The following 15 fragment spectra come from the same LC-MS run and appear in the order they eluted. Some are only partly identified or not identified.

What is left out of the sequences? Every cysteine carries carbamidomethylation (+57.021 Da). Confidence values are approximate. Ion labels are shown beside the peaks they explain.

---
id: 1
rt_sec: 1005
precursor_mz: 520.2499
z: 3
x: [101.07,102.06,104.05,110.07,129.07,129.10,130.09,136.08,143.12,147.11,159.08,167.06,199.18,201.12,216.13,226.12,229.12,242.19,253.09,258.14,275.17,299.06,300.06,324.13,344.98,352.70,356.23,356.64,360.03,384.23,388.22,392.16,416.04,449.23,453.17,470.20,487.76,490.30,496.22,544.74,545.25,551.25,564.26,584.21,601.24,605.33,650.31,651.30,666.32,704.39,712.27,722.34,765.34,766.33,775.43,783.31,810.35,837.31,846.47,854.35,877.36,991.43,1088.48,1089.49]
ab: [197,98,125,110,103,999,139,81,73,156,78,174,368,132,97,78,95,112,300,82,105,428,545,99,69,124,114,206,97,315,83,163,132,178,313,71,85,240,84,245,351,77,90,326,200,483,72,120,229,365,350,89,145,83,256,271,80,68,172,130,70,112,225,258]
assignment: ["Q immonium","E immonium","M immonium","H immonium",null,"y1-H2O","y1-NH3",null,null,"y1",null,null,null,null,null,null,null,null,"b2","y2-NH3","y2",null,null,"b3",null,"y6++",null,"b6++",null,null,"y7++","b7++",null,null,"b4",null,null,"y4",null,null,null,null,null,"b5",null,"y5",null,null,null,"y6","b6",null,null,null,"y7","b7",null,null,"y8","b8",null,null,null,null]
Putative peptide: DHAEMQAAVDSKQK selected as M+1 [99%]
Theoretical neutral mass: 1556.7253 Da
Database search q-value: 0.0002
Taxon: Homo sapiens

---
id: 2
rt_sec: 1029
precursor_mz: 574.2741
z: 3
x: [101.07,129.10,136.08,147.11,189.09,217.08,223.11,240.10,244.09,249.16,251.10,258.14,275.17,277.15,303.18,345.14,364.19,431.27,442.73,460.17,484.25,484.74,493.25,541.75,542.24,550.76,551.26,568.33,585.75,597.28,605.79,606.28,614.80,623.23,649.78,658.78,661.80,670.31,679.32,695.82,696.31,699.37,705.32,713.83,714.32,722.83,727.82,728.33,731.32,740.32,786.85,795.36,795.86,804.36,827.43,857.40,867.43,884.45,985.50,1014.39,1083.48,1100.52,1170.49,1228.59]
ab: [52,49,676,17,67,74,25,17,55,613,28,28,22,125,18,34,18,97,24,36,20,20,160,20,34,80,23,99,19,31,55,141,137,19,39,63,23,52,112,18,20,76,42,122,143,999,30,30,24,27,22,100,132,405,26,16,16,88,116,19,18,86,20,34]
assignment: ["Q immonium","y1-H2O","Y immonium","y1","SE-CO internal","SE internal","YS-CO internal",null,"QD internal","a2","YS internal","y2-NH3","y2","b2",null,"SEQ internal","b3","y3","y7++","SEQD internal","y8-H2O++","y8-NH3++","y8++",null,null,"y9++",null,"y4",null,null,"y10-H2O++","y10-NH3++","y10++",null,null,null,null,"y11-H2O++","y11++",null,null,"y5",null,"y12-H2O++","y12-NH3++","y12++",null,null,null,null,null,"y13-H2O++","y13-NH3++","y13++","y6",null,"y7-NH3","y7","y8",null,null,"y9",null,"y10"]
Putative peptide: IYSEQDTGQMHRQK [99%]
Theoretical neutral mass: 1719.7999 Da
Precursor mass error: +0.4 ppm
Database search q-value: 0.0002
Taxon: Homo sapiens

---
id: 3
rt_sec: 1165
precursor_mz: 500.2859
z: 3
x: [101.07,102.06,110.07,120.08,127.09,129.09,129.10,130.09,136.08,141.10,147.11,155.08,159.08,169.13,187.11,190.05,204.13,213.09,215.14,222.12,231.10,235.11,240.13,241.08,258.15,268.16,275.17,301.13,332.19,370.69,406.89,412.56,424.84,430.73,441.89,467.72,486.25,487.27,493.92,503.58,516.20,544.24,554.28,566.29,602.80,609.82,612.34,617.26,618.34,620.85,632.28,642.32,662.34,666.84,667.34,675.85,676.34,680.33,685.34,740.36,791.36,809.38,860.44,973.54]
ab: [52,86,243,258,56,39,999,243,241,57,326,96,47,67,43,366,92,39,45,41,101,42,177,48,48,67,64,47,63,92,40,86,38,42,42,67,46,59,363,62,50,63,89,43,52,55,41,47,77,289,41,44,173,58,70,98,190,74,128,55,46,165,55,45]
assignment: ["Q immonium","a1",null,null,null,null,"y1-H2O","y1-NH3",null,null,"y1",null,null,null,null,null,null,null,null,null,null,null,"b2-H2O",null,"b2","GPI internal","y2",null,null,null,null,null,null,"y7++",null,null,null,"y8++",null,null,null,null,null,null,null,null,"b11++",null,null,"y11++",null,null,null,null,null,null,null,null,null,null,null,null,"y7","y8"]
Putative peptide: EKGPILTQREAQK selected as M+1 [75%]

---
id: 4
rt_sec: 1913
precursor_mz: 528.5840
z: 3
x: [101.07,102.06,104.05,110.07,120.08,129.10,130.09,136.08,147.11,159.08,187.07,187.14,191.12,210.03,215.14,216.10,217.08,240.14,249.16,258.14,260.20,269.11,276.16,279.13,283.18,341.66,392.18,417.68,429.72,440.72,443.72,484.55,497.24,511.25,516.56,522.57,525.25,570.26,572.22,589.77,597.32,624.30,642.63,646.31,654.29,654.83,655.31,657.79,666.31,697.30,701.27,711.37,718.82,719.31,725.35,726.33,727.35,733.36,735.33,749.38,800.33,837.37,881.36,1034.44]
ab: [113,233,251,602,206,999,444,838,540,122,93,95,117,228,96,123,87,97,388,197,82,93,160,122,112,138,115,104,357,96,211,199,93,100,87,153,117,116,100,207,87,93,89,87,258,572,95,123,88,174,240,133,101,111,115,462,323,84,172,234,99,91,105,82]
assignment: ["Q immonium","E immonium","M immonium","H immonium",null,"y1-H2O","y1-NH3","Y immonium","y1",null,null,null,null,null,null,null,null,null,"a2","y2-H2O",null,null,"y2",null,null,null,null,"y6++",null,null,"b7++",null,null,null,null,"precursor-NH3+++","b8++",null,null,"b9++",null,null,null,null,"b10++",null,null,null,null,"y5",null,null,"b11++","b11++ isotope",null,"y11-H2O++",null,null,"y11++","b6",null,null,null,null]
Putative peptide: LYRMGQHYEEEK selected as M+1 [99%]
Theoretical neutral mass: 1581.7246 Da
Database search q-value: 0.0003
Taxon: Homo sapiens

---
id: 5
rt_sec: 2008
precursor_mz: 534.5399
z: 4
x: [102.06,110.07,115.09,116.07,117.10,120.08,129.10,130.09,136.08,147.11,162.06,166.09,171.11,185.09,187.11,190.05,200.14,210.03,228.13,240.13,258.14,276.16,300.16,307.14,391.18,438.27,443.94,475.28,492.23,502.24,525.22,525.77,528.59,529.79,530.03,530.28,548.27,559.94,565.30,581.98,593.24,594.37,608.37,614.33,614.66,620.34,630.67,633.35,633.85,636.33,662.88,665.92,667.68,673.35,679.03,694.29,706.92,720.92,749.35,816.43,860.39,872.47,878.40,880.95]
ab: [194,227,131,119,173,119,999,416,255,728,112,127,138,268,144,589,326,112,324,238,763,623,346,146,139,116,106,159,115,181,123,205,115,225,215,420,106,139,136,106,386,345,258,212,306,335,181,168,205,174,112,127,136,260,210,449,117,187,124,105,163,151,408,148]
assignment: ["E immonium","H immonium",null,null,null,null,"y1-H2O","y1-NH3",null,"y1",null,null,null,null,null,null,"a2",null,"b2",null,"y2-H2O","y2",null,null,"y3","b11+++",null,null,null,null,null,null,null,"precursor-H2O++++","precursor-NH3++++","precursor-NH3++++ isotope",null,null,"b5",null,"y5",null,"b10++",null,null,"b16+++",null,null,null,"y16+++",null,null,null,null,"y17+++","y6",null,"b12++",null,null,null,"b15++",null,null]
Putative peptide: VQVHTRRPKLPQTSDDEK selected as M+1 [99%]
Theoretical neutral mass: 2133.1291 Da
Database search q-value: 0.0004
Taxon: Homo sapiens

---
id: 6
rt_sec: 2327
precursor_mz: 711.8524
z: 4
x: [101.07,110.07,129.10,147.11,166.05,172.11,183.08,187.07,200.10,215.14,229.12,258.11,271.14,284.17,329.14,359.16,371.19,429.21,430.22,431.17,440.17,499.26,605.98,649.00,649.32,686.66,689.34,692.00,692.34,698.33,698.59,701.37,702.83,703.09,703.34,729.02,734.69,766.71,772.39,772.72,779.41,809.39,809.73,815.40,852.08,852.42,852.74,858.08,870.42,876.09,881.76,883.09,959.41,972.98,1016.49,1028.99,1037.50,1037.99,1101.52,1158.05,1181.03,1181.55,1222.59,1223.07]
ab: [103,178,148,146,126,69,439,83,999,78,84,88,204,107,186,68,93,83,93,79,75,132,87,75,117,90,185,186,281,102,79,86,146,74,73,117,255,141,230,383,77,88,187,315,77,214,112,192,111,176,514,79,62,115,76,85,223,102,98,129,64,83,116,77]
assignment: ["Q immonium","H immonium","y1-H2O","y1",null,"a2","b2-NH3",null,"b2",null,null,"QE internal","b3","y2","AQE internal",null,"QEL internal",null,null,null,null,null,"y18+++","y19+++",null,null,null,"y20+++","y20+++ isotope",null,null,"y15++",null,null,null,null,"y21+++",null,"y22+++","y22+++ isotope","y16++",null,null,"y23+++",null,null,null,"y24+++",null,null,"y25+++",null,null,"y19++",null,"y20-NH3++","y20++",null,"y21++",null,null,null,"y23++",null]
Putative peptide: AQAQELQEEEERPGAGAASPRAGPQHK selected as M+2 [90%]
Theoretical neutral mass: 2841.3754 Da
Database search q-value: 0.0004
Taxon: Homo sapiens

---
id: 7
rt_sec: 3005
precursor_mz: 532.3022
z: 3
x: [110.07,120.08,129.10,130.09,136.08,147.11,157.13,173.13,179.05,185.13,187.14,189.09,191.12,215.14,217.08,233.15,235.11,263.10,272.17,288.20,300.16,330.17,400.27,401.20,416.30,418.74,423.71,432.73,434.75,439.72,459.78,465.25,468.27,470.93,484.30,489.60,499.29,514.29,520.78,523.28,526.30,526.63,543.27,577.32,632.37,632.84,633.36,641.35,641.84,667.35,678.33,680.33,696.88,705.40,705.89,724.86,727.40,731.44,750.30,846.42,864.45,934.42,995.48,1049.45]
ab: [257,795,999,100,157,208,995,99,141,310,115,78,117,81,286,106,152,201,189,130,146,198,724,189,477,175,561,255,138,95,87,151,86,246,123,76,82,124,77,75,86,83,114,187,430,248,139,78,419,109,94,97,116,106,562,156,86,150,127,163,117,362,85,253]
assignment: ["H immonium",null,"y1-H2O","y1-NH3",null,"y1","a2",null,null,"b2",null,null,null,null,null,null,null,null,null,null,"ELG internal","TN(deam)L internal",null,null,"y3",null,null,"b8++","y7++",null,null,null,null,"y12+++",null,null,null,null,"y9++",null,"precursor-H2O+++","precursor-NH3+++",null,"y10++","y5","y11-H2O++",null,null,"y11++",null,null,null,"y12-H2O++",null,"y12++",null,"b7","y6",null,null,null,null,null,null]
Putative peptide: AIKELGDHVTN(deam)LRK [99%]
Theoretical neutral mass: 1593.8839 Da
Precursor mass error: +0.6 ppm
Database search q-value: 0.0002
Taxon: Homo sapiens

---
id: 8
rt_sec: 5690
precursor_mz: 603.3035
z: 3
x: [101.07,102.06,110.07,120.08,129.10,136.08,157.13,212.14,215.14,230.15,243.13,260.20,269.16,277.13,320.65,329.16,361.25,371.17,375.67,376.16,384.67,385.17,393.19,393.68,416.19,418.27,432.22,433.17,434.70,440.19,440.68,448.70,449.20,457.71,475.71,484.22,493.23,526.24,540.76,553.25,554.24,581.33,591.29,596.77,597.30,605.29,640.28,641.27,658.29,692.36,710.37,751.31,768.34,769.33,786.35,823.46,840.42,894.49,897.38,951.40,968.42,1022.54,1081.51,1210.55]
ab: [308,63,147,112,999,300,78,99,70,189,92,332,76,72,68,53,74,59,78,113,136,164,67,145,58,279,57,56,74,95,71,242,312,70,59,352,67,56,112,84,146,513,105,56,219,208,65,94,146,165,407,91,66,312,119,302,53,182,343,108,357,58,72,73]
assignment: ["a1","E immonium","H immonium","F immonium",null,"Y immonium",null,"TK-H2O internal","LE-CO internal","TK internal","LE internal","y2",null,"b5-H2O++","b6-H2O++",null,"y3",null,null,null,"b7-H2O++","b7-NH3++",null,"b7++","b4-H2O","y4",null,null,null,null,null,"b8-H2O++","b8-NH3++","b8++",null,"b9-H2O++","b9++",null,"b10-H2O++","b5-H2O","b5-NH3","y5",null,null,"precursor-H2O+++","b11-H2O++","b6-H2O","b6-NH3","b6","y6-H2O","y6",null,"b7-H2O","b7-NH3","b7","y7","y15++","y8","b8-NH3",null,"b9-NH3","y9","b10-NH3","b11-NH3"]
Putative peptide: QGTFHSQQALEYGTKL [99%]
Theoretical neutral mass: 1806.8901 Da
Precursor mass error: -0.8 ppm
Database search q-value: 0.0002
Taxon: Homo sapiens

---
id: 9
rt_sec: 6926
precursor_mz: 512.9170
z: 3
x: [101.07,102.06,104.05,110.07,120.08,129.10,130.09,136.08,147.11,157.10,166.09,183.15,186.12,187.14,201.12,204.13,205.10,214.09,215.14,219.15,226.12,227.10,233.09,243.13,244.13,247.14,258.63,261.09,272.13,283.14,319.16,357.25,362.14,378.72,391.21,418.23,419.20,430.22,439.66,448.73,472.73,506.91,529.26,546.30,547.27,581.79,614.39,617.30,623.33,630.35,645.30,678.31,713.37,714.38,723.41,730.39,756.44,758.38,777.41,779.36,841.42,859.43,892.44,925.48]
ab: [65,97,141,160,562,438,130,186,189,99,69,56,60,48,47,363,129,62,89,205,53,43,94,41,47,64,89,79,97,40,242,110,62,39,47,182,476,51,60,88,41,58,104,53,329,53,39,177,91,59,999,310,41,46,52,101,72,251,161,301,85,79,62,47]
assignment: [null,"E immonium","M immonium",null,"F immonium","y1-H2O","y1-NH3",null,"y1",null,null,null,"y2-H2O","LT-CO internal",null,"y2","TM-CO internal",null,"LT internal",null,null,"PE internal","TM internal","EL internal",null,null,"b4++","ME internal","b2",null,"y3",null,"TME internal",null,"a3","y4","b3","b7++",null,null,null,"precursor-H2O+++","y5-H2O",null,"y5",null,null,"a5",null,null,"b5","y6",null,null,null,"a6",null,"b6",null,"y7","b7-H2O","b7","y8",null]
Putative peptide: RDFPELTMEVDGK [99%]
Theoretical neutral mass: 1535.7290 Da
Precursor mass error: +0.1 ppm
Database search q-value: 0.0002
Taxon: Homo sapiens

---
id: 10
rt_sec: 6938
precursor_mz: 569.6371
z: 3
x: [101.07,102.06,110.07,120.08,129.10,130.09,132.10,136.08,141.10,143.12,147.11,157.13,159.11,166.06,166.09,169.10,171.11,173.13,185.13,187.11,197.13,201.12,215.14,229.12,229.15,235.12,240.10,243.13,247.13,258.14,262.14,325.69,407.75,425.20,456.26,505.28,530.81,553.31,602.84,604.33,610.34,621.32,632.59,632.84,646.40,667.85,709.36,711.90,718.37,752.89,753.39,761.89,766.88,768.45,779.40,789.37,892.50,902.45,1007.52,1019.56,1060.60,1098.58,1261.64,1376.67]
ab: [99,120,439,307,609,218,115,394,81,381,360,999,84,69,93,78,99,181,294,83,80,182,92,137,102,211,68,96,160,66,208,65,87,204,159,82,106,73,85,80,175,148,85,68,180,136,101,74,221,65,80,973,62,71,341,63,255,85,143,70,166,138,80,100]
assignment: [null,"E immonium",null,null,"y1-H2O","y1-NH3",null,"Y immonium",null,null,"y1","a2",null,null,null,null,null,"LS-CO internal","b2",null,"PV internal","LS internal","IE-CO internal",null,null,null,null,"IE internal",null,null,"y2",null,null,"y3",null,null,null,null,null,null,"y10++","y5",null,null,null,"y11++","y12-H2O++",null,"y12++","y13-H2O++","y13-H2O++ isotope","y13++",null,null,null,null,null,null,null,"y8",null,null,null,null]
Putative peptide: ALSTDSIERLPVYN(deam)K [99%]
Theoretical neutral mass: 1705.8887 Da
Precursor mass error: +0.5 ppm
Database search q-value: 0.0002
Taxon: Homo sapiens

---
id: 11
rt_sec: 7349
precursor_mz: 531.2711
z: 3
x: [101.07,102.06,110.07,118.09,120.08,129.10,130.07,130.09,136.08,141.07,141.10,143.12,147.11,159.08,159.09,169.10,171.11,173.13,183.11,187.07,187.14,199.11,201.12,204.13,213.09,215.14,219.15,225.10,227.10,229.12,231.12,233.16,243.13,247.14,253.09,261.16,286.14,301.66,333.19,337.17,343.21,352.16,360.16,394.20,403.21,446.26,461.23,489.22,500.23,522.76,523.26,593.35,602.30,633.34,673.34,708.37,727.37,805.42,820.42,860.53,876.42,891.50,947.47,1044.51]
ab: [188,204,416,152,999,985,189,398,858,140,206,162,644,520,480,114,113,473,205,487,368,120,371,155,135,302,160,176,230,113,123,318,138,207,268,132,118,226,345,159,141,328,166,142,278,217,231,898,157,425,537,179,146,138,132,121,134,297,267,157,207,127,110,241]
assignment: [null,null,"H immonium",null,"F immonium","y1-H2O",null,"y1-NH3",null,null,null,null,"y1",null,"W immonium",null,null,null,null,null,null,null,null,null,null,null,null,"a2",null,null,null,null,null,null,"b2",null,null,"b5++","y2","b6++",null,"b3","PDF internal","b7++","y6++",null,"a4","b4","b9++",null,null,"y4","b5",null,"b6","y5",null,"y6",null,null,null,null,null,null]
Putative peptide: N(deam)HVHIANPDFIWK [98%]
Theoretical neutral mass: 1590.7943 Da
Precursor mass error: -1.8 ppm
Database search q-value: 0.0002
Taxon: Homo sapiens

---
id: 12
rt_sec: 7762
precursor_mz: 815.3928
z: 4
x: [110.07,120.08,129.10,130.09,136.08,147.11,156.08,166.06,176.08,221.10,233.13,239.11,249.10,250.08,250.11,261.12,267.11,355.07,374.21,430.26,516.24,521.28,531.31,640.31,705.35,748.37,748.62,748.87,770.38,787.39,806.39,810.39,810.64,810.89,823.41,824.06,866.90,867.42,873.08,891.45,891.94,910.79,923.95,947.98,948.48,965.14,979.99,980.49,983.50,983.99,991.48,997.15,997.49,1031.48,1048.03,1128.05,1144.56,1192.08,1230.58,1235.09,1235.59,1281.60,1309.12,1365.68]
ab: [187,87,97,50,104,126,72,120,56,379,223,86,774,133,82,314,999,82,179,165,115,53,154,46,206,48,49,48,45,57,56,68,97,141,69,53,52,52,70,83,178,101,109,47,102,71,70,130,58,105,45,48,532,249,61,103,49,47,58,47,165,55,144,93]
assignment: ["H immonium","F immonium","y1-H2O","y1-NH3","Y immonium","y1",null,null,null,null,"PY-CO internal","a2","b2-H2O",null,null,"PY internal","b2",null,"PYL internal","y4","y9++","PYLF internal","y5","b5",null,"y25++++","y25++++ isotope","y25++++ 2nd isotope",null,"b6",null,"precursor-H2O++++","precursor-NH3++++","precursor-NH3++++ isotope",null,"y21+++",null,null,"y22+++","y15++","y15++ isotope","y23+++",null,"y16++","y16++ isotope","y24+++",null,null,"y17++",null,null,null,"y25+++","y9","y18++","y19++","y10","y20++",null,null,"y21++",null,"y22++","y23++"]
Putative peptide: EHPYLFSQCQ(deam)AIHCRAILPCQDTPSVK selected as M+2 [75%]; alternatively EHPYLFSQCQAIHCRAILPCQDTPSVK selected as M+3 [10%]
Deamidation and a 13C precursor both add about 1 Da.
Taxon: Homo sapiens

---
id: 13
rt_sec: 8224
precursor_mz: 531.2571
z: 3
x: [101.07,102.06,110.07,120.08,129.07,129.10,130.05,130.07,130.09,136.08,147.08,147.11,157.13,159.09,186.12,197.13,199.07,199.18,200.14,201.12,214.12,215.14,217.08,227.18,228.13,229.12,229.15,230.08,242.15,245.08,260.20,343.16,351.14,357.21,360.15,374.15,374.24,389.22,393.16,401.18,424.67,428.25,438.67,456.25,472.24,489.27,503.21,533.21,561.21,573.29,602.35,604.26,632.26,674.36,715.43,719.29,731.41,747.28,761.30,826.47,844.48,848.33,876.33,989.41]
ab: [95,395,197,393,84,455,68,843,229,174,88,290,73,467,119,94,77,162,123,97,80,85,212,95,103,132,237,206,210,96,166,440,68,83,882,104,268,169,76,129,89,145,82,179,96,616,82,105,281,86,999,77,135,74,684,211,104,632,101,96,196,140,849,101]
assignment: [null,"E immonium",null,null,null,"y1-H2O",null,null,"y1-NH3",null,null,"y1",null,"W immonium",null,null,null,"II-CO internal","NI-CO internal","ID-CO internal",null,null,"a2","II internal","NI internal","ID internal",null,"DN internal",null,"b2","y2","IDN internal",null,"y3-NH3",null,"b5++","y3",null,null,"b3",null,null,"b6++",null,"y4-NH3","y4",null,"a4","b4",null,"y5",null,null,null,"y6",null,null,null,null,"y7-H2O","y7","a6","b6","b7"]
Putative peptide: DERCWEIIDNIK selected as M+1 [99%]
Theoretical neutral mass: 1589.7508 Da
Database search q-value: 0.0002
Taxon: Homo sapiens

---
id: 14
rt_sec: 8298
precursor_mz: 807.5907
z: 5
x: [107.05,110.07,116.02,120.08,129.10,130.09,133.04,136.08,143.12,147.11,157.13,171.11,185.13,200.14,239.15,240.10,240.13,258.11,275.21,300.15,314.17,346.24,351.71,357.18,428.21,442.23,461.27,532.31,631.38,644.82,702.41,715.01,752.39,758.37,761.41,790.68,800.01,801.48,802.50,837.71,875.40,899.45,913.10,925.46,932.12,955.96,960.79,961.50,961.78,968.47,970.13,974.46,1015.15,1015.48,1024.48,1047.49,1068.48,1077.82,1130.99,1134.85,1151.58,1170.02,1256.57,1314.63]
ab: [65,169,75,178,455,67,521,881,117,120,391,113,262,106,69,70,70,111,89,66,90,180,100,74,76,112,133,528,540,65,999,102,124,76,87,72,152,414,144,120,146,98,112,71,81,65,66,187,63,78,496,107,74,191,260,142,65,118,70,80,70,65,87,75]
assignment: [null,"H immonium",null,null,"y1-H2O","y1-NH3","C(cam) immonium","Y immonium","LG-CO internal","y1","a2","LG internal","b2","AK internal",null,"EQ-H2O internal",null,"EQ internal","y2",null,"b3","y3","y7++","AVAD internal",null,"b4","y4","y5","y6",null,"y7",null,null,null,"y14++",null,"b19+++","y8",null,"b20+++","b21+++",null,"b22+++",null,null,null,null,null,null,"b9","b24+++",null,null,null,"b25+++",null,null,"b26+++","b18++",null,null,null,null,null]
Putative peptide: ALEQKPDDAQYYCQRAYCHILLGNYCVAVADAKK selected as M+2 [98%]
Theoretical neutral mass: 4030.9128 Da
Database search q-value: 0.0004
Taxon: Homo sapiens

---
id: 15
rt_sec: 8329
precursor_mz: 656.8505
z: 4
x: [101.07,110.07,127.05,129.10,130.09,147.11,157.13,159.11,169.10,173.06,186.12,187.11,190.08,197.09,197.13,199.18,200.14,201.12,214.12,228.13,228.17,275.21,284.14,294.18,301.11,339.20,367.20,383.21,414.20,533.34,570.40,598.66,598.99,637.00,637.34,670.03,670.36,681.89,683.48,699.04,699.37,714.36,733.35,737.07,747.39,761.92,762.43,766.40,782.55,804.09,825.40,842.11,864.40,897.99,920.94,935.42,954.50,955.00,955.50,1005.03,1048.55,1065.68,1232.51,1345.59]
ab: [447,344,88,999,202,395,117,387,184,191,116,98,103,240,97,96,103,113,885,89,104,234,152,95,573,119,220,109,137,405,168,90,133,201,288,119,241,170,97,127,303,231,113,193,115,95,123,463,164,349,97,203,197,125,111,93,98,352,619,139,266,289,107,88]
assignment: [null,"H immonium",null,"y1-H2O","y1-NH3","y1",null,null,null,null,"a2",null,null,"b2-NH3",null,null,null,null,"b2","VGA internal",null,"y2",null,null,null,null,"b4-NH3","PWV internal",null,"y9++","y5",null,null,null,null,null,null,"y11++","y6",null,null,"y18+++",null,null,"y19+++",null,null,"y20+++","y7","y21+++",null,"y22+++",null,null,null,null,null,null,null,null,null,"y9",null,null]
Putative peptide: VNLGVGAYRTDDCHPWVLPVVKK selected as M+1 [99%]
Theoretical neutral mass: 2622.3741 Da
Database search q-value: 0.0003
Taxon: Homo sapiens

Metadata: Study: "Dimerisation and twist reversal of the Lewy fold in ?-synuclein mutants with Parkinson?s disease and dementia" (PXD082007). Origin (species): Homo sapiens. Proteolytic enzyme: trypsin. MS2 fragmentation method: HCD.